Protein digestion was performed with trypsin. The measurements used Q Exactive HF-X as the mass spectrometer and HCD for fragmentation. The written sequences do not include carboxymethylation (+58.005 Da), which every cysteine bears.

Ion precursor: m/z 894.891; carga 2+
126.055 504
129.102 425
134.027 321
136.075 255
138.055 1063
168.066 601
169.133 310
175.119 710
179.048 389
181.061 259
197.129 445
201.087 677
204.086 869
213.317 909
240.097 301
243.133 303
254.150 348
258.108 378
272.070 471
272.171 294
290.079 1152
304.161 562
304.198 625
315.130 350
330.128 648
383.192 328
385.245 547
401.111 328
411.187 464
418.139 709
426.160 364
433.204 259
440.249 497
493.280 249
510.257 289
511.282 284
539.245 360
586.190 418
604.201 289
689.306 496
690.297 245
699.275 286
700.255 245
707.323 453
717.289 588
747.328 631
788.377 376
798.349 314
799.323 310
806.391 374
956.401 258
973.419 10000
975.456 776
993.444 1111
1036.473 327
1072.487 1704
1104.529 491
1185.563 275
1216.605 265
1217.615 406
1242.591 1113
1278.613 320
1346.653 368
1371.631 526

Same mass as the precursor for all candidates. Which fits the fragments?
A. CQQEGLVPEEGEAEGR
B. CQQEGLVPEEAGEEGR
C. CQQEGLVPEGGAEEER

C fits best. Compare the matched b and y ions: 11 for A, 11 for B and 14 for C.

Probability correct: 0.99
Ion assignments:
134.027	a1
169.133	int. VP-CO
175.119	y1
197.129	int. VP
201.087	int. AE
240.097	int. QE-H2O
258.108	int. QE
272.070	b2-H2O
290.079	b2
304.161	y2
315.130	int. QEG
330.128	int. AEE
383.192	int. VPEG
401.111	b3-NH3
418.139	b3
433.204	y3
586.190	b5-H2O
604.201	b5
690.297	y6
699.275	b6-H2O
700.255	b6-NH3
717.289	b6
747.328	y7
798.349	b7-H2O
799.323	b7-NH3
956.401	y9-NH3
973.419	y9
1072.487	y10
1185.563	y11
1242.591	y12
1371.631	y13